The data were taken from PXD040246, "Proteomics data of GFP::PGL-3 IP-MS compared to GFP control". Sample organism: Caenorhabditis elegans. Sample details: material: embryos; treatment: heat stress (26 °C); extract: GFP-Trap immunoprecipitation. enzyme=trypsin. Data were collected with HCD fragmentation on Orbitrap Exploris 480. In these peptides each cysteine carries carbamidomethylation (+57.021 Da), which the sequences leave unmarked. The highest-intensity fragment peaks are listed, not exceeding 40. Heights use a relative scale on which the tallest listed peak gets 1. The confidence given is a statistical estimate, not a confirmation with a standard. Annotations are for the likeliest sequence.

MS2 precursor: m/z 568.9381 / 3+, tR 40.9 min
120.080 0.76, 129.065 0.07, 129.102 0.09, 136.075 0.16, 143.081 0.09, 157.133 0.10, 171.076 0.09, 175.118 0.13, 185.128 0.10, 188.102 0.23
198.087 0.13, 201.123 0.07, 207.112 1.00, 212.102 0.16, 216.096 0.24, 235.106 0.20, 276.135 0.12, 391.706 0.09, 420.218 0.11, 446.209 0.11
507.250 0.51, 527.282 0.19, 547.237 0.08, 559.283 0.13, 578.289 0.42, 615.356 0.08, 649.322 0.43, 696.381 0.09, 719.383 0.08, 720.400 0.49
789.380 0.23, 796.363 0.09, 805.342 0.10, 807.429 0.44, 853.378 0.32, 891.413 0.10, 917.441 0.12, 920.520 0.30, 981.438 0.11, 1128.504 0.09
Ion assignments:
175.118	y_1
420.218	y_4
507.250	y_5
578.289	y_6
649.322	y_7
796.363	y_8
853.378	y_9
981.438	y_10
1128.504	y_11
235.106	b_2
789.380	y_9-CH4SO
917.441	y_10-CH4SO
559.283	b_6-H2O
207.112	a_2
143.081	internal-AA
157.133	internal-AL-CO
185.128	internal-AL
276.135	internal-FQ
120.080	immonium F
Ranked matches:
* SFGTALFQGM(ox)AASSASR (almost certain)
Mods: oxidation on M10; Elemental formula: C72H113N21O25S; Precursor error: -0.7 ppm; Matched intensity: 60%; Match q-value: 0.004; Residues whose order the peaks leave open: S1-F2, G3-L6, S14-S16